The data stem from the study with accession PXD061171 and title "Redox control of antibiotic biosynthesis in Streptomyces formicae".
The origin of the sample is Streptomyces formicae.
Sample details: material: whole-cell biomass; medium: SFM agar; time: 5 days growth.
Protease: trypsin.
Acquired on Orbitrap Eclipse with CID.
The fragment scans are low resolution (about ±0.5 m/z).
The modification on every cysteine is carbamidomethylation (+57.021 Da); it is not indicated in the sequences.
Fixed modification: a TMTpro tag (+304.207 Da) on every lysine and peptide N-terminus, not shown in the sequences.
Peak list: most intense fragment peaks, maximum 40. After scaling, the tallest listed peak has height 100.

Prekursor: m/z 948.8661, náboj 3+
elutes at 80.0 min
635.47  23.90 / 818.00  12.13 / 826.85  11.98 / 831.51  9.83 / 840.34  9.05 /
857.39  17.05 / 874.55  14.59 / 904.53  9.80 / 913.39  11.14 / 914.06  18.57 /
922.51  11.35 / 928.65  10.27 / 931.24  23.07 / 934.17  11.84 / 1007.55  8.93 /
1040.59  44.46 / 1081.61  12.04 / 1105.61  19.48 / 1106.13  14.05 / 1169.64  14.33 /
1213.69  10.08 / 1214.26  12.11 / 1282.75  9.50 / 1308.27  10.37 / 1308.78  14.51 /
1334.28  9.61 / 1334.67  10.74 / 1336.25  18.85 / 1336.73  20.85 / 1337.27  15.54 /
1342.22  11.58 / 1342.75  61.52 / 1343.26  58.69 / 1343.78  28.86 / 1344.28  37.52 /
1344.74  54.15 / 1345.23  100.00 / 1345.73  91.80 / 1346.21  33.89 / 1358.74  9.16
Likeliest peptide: NTYGTGSFLLLNTGNRPVPSK
Chance of being right: 0.90
Modified residues: only the fixed ones | Chemical formula: C115[13C]14H208N30[15N]4O37 | Mass error: -0.9 ppm | Backbone bonds with an ion: 6 of 20 | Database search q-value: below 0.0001 | Organism: Streptomyces formicae | Neutral mass: 2843.576 Da | Residues whose order the peaks leave open: T2-Y3, G4-F8, L11-R16, P17-V18, P19-K21
Explained peaks:
m/z 635.47: y(3)
m/z 831.51: y(5)
m/z 857.39: y(13)^2
m/z 1007.55: b(16)^2
m/z 1081.61: y(18)^2
m/z 1105.61: b(18)^2
m/z 1213.69: y(20)^2
m/z 1358.74: b(10)